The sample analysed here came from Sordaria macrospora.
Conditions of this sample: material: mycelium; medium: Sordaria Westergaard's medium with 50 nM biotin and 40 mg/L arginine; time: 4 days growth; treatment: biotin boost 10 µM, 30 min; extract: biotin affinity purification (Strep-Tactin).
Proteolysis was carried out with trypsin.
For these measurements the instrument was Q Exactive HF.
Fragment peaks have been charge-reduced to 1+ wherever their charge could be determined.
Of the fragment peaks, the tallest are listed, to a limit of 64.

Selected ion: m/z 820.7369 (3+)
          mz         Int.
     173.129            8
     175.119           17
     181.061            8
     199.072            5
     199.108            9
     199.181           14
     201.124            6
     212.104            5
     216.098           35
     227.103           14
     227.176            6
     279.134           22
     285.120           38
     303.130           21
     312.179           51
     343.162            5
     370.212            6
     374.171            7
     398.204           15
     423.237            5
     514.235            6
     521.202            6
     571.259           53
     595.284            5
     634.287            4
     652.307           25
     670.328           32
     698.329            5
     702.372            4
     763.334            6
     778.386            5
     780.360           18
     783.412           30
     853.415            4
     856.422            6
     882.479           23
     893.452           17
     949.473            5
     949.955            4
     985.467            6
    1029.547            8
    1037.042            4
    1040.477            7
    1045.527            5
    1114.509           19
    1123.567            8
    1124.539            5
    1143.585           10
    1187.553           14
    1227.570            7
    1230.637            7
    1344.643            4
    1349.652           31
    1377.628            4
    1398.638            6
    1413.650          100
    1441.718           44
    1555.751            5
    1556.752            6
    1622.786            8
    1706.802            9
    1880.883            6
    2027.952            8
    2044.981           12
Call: SQSIFGGLDNPNSNFVLVGSDHR (confidence 0.99)
Mods: none
Precursor error: +2.4 ppm
Explained intensity: 63%
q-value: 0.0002
Source protein: Protein transport protein sec16 (SMACR_02664, A0A8S9A4I7)
Species: Sordaria macrospora
Fragment matches: {"173.129": "internal-SI-CO", "175.119": "y1", "199.072": "b2-NH3", "201.124": "internal-SI", "212.104": "internal-NP", "216.098": "b2", "285.120": "b3-H2O", "303.130": "b3", "312.179": "y2", "343.162": "internal-LDN", "398.204": "b4-H2O", "514.235": "y4", "571.259": "y5", "670.328": "y6", "778.386": "y14²⁺", "783.412": "y7", "882.479": "y8", "949.473": "y18²⁺", "1029.547": "y9", "1143.585": "y10", "1230.637": "y11", "1413.650": "b14-H2O", "1441.718": "y13", "1555.751": "y14", "1556.752": "y14 13C", "1880.883": "y18-NH3", "2027.952": "y19-NH3", "2044.981": "y19"}